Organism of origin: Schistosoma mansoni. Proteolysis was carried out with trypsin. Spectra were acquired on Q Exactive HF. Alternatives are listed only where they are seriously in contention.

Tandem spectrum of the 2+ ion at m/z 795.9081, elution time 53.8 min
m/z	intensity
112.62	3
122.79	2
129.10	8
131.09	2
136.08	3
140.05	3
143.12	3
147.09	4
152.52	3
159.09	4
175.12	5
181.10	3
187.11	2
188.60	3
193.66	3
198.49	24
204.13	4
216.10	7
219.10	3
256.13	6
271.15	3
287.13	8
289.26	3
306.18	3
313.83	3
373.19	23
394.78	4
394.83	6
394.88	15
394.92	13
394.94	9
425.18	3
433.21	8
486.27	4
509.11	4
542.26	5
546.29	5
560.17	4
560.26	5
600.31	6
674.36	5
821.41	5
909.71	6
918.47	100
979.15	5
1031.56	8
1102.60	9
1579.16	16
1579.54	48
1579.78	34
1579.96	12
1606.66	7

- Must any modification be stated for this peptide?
  No modifications to list.

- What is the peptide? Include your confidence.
  SSVSQAIPFQINDGK, probability 0.99

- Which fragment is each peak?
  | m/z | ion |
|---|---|
| 204.13 | y2 |
| 433.21 | y4 |
| 546.29 | y5 |
| 674.36 | y6 |
| 821.41 | y7 |
| 918.47 | y8 |
| 1031.56 | y9 |
| 1102.60 | y10 |
| 560.26 | b6 |
| 129.10 | y1-H2O |
| 187.11 | y2-NH3 |
| 256.13 | b3-H2O |
| 542.26 | b6-H2O |
| 287.13 | SQA internal |
| 373.19 | PFQ internal |
| 486.27 | IPFQ internal |
| 600.31 | PFQIN internal |

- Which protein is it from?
  5'-AMP-activated protein kinase subunit beta-1 (A0A7D3V6C7), residues 199 to 213 (shared; other genes: 1).

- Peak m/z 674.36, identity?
  m/z: 674.36 | Ion: y6 | Description: the last 6 residues (QINDGK), charge 1+

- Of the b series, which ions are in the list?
  b6.